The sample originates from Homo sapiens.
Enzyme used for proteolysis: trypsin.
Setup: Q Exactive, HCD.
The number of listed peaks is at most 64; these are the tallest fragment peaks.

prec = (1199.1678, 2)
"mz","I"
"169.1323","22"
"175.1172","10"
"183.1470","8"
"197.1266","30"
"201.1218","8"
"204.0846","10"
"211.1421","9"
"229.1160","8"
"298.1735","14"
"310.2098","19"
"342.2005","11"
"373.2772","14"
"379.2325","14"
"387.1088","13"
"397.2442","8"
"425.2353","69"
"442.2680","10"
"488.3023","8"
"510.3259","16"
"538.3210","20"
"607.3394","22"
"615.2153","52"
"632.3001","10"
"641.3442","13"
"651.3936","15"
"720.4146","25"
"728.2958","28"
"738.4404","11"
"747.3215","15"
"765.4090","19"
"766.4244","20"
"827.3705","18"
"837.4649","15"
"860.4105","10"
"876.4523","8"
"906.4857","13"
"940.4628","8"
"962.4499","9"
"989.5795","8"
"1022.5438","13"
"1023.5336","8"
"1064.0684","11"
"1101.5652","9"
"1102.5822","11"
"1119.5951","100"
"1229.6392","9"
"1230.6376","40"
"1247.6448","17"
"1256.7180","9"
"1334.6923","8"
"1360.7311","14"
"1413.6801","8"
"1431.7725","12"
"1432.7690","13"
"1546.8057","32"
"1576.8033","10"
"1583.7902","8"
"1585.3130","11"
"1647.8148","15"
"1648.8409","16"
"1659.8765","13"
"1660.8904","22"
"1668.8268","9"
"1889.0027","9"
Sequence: SLPVLDLIDAIQPGSINYDLLK (prob. 0.99)
Mods: none
Calculated monoisotopic mass: 2396.3203 Da
Mass error: +0.3 ppm
Taxon: Homo sapiens
Specificity: one end was not made by the enzyme
Marked peaks: 1119.5951 = y10, 425.2353 = internal PVLD, 1230.6376 = y11-NH3, 1546.8057 = y14, 720.4146 = b7-H2O, 1660.8904 = y15 isotope, 607.3394 = b6-H2O, 538.3210 = internal PVLDL, 765.4090 = y6, 310.2098 = internal LPV, 1247.6448 = y11, 510.3259 = b5, 298.1735 = b3, 1360.7311 = y12, 379.2325 = b4-H2O, 373.2772 = y3, 1022.5438 = y9, 1432.7690 = b14, 1659.8765 = y15, 1431.7725 = y13, 1102.5822 = y10-NH3, 342.2005 = internal LDL, 738.4404 = b7, 632.3001 = internal PGSINY, 1229.6392 = y11-H2O, 1101.5652 = y10-H2O, 397.2442 = b4, 488.3023 = y4, 201.1218 = b2